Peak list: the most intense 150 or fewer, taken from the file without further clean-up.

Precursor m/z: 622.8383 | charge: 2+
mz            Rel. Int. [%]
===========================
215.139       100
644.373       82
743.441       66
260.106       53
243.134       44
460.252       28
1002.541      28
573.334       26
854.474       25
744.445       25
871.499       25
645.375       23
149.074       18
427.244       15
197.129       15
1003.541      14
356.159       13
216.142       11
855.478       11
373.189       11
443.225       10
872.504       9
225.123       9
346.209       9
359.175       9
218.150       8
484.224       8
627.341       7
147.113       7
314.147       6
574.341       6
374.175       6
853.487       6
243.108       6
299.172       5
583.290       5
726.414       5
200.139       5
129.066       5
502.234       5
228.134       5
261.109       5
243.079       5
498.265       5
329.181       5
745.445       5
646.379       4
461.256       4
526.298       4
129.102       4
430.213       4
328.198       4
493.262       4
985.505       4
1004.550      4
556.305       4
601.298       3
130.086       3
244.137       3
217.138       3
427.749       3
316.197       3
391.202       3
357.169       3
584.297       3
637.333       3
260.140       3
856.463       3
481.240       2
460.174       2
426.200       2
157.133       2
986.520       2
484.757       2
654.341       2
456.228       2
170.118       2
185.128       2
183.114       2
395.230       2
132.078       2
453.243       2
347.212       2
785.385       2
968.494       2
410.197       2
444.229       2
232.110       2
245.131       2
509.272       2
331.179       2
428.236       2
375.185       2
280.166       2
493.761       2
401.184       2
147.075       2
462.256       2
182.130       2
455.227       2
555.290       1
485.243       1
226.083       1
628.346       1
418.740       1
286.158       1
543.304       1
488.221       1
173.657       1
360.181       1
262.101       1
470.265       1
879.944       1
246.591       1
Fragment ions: y(1) +K 147.113; y(2) +A 218.150; y(3) +Q 346.209; y(4) +N 460.252; y(5) +L 573.334; y(6) +A 644.373; y(7) +V 743.441; y(8) +Q 871.499; y(9) +M 1002.541; b(2) +EI 243.134; b(3) +M 374.175; b(4) +Q 502.234; b(5) +V 601.298; y(1)-H2O 129.102; y(1)-NH3 130.086; y(2)-H2O 200.139; y(3)-H2O 328.198; y(3)-NH3 329.181; y(4)-NH3 443.225; y(5)-NH3 556.305; y(6)-NH3 627.341; y(7)-NH3 726.414; y(8)-NH3 854.474; y(9)-NH3++ 493.262; b(2)-H2O 225.123; b(4)-H2O 484.224; b(5)-H2O 583.290; a(2) 215.139; internal AL-CO 157.133; internal AL 185.128; internal IM-CO 217.138; internal QV 228.134; internal MQ-CO 232.110; internal NQ 243.108; internal IM 245.131; internal MQ 260.106; internal QVA 299.172; internal NQA 314.147; internal MQV 359.175; internal IMQ 373.189; internal MQVA 430.213; a(2) 13C 216.142; b(2) 13C 244.137; internal MQ 13C 261.109; y(3) 13C 347.212; internal MQV 13C 360.181; y(4)-NH3 13C 444.229; y(4) 13C 461.256; y(4) 13C2 462.256; y(9)-NH3++ 13C 493.761; y(5) 13C 574.341; b(5)-H2O 13C 584.297; y(6)-NH3 13C 628.346; y(6) 13C 645.375; y(6) 13C2 646.379; y(7) 13C 744.445; y(7) 13C2 745.445; y(8)-NH3 13C 855.478; y(8) 13C 872.504; y(9) 13C 1003.541; y(9) 13C2 1004.550
Leading candidate: EIMQVALNQAK (confident, 99%)
Precursor error: +2.1 ppm; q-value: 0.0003; Measured neutral mass: 1243.662 Da

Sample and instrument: Organisms in this study: Escherichia coli and Saccharomyces cerevisiae. Recorded for this sample: material: recombinant Trx-Pol32 RBM (aa 248-264) fusion protein expressed in E. coli; treatment: in vitro kinase reaction with TAP-tagged Cdc7. Proteolysis: trypsin. For these measurements the instrument was Orbitrap Exploris 480 and fragmentation was done by HCD.